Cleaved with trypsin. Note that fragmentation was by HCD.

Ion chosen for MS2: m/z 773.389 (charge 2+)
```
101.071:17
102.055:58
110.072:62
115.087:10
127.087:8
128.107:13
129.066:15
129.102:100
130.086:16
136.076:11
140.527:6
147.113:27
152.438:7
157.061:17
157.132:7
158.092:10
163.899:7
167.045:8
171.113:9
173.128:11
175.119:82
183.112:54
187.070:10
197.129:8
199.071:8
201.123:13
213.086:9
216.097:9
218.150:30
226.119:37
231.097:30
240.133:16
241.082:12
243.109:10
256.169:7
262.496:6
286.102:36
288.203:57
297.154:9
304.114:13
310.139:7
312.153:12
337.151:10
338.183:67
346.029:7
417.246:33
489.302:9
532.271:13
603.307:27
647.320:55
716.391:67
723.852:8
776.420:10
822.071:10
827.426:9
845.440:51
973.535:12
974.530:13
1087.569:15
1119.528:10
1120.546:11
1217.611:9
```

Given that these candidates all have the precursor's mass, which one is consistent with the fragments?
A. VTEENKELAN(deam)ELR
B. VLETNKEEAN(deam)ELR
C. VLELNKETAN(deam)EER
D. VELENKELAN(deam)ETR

A, sequence VTEENKELAN(deam)ELR.

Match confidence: near certain
Peak annotations:
102.06 → imm E
158.09 → y1-NH3
173.13 → a2
175.12 → y1
183.11 → b2-H2O
201.12 → b2
288.20 → y2
312.15 → b3-H2O
417.25 → y3
532.27 → y4
603.31 → y5
716.39 → y6
723.85 → y12(2+)
827.43 → y7-H2O
845.44 → y7
973.54 → y8
974.53 → y8 iso1
1087.57 → y9